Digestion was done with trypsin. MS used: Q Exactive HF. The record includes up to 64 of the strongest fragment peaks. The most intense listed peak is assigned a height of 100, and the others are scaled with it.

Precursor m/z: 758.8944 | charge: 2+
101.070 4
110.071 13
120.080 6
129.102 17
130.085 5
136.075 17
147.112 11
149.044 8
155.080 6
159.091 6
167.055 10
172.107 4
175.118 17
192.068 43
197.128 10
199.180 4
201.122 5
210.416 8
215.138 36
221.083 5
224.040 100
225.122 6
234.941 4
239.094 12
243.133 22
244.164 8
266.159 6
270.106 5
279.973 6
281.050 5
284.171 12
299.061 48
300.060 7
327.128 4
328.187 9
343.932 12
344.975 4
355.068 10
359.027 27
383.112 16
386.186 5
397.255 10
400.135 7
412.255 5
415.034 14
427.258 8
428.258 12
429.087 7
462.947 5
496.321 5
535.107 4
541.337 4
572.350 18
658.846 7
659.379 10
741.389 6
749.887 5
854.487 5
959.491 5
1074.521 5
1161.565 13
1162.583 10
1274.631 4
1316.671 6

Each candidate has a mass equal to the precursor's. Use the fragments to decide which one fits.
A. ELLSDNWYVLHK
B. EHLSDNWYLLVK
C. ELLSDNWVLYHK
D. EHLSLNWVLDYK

Selected: A, ELLSDNWYVLHK. Matched b and y ion counts: 10 for A, 1 for B, 8 for C and 1 for D.

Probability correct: 0.99
Explained peaks: immonium H 110.071 | y1-18 129.102 | y1-17 130.085 | immonium Y 136.075 | y1 147.112 | immonium W 159.091 | a2 215.138 | b2-18 225.122 | b2 243.133 | y2-18 266.159 | y2 284.171 | y3 397.255 | y4 496.321 | y5 659.379 | p-18^2 749.887 | y7 959.491 | y8 1074.521 | y9 1161.565 | y10 1274.631